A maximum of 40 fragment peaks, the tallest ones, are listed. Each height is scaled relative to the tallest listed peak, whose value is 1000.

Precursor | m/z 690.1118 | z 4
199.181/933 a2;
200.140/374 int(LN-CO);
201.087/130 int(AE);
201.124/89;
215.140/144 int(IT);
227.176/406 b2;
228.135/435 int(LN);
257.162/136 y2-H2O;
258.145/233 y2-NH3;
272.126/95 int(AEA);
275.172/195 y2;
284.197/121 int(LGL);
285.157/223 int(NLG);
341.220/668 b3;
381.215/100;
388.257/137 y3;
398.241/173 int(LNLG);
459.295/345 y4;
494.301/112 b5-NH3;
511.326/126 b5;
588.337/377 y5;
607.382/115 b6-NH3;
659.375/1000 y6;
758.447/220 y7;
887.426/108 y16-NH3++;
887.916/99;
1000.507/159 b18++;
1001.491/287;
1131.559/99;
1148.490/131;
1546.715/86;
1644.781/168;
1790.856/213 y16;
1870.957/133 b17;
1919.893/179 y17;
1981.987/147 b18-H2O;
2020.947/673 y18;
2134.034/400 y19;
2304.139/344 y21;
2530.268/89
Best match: LLNLGLITESQAHTLEDEVAEALQK and a sodium ion in place of a proton (+21.982 Da), position not fixed by the fragments (confidence 90%)
Protein's organism: Mus musculus

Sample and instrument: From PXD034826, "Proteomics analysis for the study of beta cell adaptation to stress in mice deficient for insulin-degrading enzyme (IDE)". Derived from Mus musculus. Proteins were cut into peptides with trypsin. Run on timsTOF. These are deconvoluted peaks, so an ion of higher charge, the precursor included, can appear at its 1+ m/z.